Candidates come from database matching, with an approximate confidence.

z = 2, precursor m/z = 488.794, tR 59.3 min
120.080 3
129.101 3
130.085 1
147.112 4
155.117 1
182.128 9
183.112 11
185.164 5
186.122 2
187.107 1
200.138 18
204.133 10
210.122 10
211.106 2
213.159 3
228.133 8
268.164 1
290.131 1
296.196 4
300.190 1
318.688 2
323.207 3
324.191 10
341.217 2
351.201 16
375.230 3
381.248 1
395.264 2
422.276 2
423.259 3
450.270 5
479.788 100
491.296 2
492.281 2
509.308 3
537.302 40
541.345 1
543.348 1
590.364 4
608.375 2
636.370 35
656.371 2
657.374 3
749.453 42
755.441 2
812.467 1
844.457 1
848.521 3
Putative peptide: QVIVSVFGK (firm, 99%)
Modified residues: none
Elemental formula: C46H77N11O12
Explained intensity: 88%
Bonds covered: 8 of 8
Precursor neutral mass: 975.573 Da
Order taken from the database: none
Fragment assignments:
147.112,y1
204.133,y2
351.201,y3
450.270,y4
537.302,y5
636.370,y6
318.688,y6++
749.453,y7
375.230,y7++
848.521,y8
228.133,b2
341.217,b3
129.101,y1-H2O
130.085,y1-NH3
186.122,y2-H2O
187.107,y2-NH3
210.122,b2-H2O
211.106,b2-NH3
323.207,b3-H2O
324.191,b3-NH3
422.276,b4-H2O
423.259,b4-NH3
509.308,b5-H2O
608.375,b6-H2O
755.441,b7-H2O
812.467,b8-H2O
200.138,a2
479.788,parent-H2O++
185.164,internal VI-CO
213.159,internal VI
300.190,internal IVS
120.080,Imm-F

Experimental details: Organisms in this study: Yarrowia lipolytica and Rhodotorula toruloides. The proteins had been digested by trypsin. These are HCD spectra.